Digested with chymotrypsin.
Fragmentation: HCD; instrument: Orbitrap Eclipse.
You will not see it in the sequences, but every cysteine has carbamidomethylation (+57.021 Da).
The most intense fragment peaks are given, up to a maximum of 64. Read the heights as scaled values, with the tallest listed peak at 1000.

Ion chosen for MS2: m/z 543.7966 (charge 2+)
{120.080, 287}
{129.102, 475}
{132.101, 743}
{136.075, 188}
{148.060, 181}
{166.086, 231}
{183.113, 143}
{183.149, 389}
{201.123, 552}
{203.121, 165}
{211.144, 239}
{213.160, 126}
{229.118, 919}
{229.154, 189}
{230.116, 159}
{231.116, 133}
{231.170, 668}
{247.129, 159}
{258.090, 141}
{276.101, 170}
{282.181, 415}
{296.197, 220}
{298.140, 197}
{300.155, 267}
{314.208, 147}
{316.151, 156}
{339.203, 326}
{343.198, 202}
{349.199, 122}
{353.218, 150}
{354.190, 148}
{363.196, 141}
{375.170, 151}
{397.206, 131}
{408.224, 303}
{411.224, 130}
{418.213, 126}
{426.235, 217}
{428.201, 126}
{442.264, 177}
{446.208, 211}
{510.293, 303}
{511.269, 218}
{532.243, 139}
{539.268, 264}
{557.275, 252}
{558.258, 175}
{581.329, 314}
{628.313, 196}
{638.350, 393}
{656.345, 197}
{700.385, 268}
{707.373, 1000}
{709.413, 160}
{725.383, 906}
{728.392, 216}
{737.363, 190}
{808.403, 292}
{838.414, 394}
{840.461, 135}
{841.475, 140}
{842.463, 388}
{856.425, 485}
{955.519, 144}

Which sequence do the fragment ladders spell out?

The precursor at m/z 543.7966 with charge 2+ has a neutral mass of 1085.579 Da.

Here is the b series, read from the N-terminus and starting from a proton (1.007):
b2 229.118: +228.111 = possibly D + L/I, or E + V, or M + P (order not shown)
b3 300.155: +71.037 = A
b4 397.206: +97.051 = P
b5 510.293: +113.087 = L/I
b6 581.329: +71.036 = A
b7 638.350: +57.021 = G
b8 725.383: +87.033 = S
b9 856.425: +131.042 = M
MH+ less water exceeds the last b ion by 212.15, corresponding to possibly L/I + V (order not shown)

Result: [228.111]APLAGSM[212.15], incomplete where a mass is shown. Mass does not tell L from I, so L stands for either.

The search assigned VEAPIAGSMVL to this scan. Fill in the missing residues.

VE accounts for the 228.111 gap (calc. 228.111).
VL accounts for the 212.15 gap (calc. 212.152).
Whole peptide: calculated 1085.579 Da, measured 1085.579.

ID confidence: 99%
Peak labels: {"132.10": "y1", "231.17": "y2", "229.12": "b2", "300.16": "b3", "397.21": "b4", "510.29": "b5", "581.33": "b6", "638.35": "b7", "725.38": "b8", "856.43": "b9", "213.16": "y2-H2O", "840.46": "y9-H2O", "707.37": "b8-H2O", "838.41": "b9-H2O", "201.12": "a2", "183.15": "internal PI-CO", "203.12": "internal MV-CO", "211.14": "internal PI", "231.12": "internal MV", "258.09": "internal GSM-H2O", "276.10": "internal GSM", "282.18": "internal API", "298.14": "internal EAP", "339.20": "internal PIAG", "353.22": "internal APIA", "375.17": "internal GSMV", "411.22": "internal EAPI", "426.24": "internal PIAGS", "557.28": "internal PIAGSM"}